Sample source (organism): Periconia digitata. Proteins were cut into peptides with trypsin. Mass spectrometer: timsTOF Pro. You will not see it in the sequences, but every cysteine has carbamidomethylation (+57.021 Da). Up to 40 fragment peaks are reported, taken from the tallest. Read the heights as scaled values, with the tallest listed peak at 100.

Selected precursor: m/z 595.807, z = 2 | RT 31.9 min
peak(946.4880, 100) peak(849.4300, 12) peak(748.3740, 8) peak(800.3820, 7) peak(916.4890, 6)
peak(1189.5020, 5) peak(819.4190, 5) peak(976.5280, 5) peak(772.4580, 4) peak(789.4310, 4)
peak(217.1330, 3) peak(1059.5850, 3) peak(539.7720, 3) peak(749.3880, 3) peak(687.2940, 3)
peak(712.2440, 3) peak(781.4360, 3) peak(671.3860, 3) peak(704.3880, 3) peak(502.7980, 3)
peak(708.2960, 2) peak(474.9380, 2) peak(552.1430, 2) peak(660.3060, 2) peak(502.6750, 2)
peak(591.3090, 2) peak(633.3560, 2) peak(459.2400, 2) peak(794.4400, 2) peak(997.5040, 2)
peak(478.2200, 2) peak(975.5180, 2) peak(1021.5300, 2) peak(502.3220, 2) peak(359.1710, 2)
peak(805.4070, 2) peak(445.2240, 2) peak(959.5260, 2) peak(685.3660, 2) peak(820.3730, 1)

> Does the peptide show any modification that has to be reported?
The answer is no.

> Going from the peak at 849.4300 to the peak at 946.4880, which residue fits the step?
The difference is 97.0580, which corresponds to proline (P), residue mass 97.0528.

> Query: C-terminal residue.
K, lysine.

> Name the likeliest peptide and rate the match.
MLPTDMEIIK (very strong, 99%)

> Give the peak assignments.
- a2, 217.1330
- y4, 502.3220
- y5, 633.3560
- y7, 849.4300
- y8, 946.4880
- y9, 1059.5850